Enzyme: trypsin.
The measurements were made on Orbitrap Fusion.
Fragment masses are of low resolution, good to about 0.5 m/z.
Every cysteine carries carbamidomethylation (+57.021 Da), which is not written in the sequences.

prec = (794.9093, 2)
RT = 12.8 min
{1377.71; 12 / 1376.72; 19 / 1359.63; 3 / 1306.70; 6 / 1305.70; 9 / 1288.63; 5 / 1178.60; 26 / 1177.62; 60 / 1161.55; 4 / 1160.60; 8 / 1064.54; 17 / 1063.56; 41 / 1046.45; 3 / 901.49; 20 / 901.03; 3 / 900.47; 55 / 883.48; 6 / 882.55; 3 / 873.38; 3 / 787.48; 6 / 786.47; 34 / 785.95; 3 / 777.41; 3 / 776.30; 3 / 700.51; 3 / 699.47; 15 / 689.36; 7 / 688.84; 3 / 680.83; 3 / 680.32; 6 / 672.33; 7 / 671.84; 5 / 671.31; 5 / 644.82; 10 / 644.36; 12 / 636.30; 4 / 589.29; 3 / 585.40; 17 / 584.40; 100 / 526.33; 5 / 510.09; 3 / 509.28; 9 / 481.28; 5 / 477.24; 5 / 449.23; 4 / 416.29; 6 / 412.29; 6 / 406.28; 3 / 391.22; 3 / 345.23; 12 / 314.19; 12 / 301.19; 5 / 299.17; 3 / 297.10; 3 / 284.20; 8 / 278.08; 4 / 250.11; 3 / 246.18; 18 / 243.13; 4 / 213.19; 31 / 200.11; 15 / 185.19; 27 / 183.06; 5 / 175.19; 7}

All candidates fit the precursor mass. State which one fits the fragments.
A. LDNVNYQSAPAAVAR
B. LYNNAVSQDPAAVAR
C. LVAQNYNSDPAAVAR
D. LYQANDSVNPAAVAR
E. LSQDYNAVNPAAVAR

Answer C: LVAQNYNSDPAAVAR. Matched b and y fragment ions: 6 for A, 7 for B, 19 for C, 5 for D and 5 for E.

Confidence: 99%
Ion assignments:
  175.19 y1
  185.19 a2
  213.19 b2
  246.18 y2
  284.20 b3
  345.23 y3
  412.29 b4
  416.29 y4
  509.28 b5-17
  510.09 b5-17 M+1
  526.33 b5
  584.40 y6
  585.40 y6 M+1
  589.29 y11^2+
  644.36 y12-18^2+
  671.31 b6-18
  672.33 b6-17
  688.84 y13^2+
  689.36 b6
  699.47 y7
  700.51 y7 M+1
  785.95 precursor-18^2+
  786.47 y8
  787.48 y8 M+1
  873.38 b8-17
  882.55 y9-18
  883.48 y9-17
  900.47 y9
  1046.45 y10-17
  1063.56 y10
  1064.54 y10 M+1
  1160.60 y11-17
  1161.55 y11-17 M+1
  1177.62 y11
  1178.60 y11 M+1
  1288.63 y12-17
  1305.70 y12
  1306.70 y12 M+1
  1359.63 y13-17
  1376.72 y13
  1377.71 y13 M+1